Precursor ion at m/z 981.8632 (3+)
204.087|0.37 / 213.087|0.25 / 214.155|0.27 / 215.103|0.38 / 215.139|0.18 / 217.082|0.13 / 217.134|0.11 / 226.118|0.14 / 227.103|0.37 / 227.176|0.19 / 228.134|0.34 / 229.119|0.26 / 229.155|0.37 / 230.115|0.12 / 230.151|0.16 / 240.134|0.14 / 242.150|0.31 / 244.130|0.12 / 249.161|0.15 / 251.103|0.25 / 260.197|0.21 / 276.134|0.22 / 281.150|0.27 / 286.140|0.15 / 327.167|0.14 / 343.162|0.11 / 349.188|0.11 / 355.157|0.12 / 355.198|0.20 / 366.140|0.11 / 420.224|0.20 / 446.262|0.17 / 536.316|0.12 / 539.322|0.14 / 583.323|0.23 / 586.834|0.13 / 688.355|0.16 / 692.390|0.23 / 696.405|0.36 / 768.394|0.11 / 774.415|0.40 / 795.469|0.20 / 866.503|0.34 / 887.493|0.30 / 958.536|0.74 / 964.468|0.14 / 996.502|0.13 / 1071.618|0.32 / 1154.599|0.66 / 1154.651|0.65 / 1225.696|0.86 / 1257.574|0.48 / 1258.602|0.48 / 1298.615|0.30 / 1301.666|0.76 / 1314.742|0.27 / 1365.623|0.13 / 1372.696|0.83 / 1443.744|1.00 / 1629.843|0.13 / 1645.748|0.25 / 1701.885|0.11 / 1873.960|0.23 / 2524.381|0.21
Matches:
1) [Carbamidomethyl]-KYAPTGVIAITAASVAAFC[Carbamidomethyl]QAVLHGEIK (70%)
2) none of these (30%)
Fragment assignments:
204.087|0.37 "?" / 213.087|0.25 "?" / 214.155|0.27 "?" / 215.103|0.38 "?" / 215.139|0.18 "internal IT" / 217.082|0.13 "?" / 217.134|0.11 "?" / 226.118|0.14 "internal TAA-H2O" / 227.103|0.37 "?" / 227.176|0.19 "?" / 228.134|0.34 "?" / 229.119|0.26 "?" / 229.155|0.37 "?" / 230.115|0.12 "internal AAS" / 230.151|0.16 "?" / 240.134|0.14 "?" / 242.150|0.31 "internal VAA" / 244.130|0.12 "internal TAA" / 249.161|0.15 "?" / 251.103|0.25 "?" / 260.197|0.21 "y2+" / 276.134|0.22 "?" / 281.150|0.27 "?" / 286.140|0.15 "?" / 327.167|0.14 "internal APTG" / 343.162|0.11 "?" / 349.188|0.11 "b2+" / 355.157|0.12 "?" / 355.198|0.20 "internal PTGV" / 366.140|0.11 "?" / 420.224|0.20 "b3+" / 446.262|0.17 "y4+" / 536.316|0.12 "b10++" / 539.322|0.14 "internal PTGVIA" / 583.323|0.23 "y5+" / 586.834|0.13 "b11++" / 688.355|0.16 "?" / 692.390|0.23 "b14-H2O++" / 696.405|0.36 "y6+" / 768.394|0.11 "?" / 774.415|0.40 "b7+" / 795.469|0.20 "y7+" / 866.503|0.34 "y8+" / 887.493|0.30 "b8+" / 958.536|0.74 "b9+" / 964.468|0.14 "?" / 996.502|0.13 "?" / 1071.618|0.32 "b10+" / 1154.599|0.66 "y10+" / 1154.651|0.65 "b11-H2O+" / 1225.696|0.86 "b12-H2O+" / 1257.574|0.48 "?" / 1258.602|0.48 "?" / 1298.615|0.30 "?" / 1301.666|0.76 "y11+" / 1314.742|0.27 "b13+" / 1365.623|0.13 "?" / 1372.696|0.83 "y12+" / 1443.744|1.00 "y13+" / 1629.843|0.13 "y15+" / 1645.748|0.25 "?" / 1701.885|0.11 "?" / 1873.960|0.23 "?" / 2524.381|0.21 "y25+"

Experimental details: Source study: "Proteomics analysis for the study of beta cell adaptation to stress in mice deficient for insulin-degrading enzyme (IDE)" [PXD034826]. Sample source (organism): Mus musculus. Recorded for this sample: strain: NOD; material: pancreatic islets. Cleavage enzyme: trypsin. Which instrument? timsTOF. These are deconvoluted peaks, so an ion of higher charge, the precursor included, can appear at its 1+ m/z.